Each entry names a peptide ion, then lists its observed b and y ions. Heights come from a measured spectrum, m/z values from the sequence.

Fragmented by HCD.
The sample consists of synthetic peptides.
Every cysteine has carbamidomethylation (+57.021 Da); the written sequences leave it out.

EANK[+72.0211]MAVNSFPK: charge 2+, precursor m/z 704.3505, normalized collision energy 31
147.113 100 y1
201.087 16 b2
244.166 57 y2
315.130 12 b3
391.234 14 y3
408.700 3 b7(2+)
465.721 6 b8(2+)
515.246 19 b4
592.309 12 y5
604.311 25 y10(2+)
646.286 25 b5
691.377 22 y6
717.324 18 b6
762.414 67 y7
816.392 2 b7
893.455 50 y8
930.435 7 b8
1093.571 24 y9
1207.614 2 y10

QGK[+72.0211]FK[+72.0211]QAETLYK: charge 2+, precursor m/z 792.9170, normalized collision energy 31
147.113 59 y1
186.087 12 b2
310.176 100 y2
386.203 76 b3
423.260 23 y3
431.227 17 b6(2+)
466.745 5 b7(2+)
524.308 59 y4
526.785 6 y8(2+)
533.272 22 b4
600.319 10 y9(2+)
638.333 1 b10(2+)
653.350 31 y5
700.377 12 y10(2+)
724.388 73 y6
733.388 20 b5
852.446 65 y7
1052.562 80 y8
1061.526 10 b8
1162.574 1 b9
1199.631 42 y9
1399.747 12 y10
1456.768 3 y11

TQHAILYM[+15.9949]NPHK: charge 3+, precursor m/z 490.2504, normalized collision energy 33
147.113 98 y1
230.114 34 b2
284.172 42 y2
367.172 39 b3
381.224 93 y3
438.210 77 b4
495.267 43 y4
551.294 100 b5
642.303 23 y5
664.378 34 b6
805.366 76 y6

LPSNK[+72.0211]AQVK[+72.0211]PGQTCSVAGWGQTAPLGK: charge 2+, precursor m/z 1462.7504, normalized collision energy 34
147.113 2 y1
204.134 25 y2
211.144 9 b2
298.176 4 b3
317.218 9 y3
412.219 12 b4
414.271 100 y4
485.308 19 y5
586.356 17 y6
612.335 28 b5
683.372 22 b6
714.414 3 y7
771.436 32 y8
811.431 30 b7
910.499 27 b8
957.515 10 y9
1008.004 3 y19(2+)
1014.537 27 y10
1085.574 24 y11
1110.615 25 b9
1184.642 5 y12
1271.674 6 y13